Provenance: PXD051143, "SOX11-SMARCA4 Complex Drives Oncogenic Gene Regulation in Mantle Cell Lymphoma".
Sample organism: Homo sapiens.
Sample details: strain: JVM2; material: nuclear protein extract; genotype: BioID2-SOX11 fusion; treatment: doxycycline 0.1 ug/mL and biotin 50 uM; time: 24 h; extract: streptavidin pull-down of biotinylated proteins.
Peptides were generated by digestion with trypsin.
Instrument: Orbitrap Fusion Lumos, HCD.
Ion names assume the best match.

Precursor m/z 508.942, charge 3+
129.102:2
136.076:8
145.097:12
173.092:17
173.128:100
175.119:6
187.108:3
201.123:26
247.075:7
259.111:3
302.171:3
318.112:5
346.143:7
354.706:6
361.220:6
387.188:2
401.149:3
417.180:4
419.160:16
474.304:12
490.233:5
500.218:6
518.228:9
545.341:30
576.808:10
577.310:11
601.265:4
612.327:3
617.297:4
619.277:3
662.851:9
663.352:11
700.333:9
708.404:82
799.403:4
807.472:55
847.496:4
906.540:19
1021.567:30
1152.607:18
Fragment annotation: 175.119 (y1) | 361.220 (y2) | 474.304 (y3) | 545.341 (y4) | 708.404 (y5) | 354.706 (y5++) | 807.472 (y6) | 906.540 (y7) | 1021.567 (y8) | 1152.607 (y9) | 576.808 (y9++) | 612.327 (y10++) | 662.851 (y11++) | 201.123 (b2) | 302.171 (b3) | 619.277 (b6) | 601.265 (b6-H2O) | 700.333 (b7-H2O) | 799.403 (b8-H2O) | 173.128 (a2) | 145.097 (internal TA-CO) | 173.092 (internal TA) | 247.075 (internal MD) | 318.112 (internal AMD) | 346.143 (internal MDV) | 417.180 (internal AMDV) | 419.160 (internal TAMD) | 136.076 (imm(Y)) | 577.310 (y9++ isotope) | 663.352 (y11++ isotope)
Best match: TVTAMDVVYALK[+58.0055]R
Confidence in the match: medium, 75%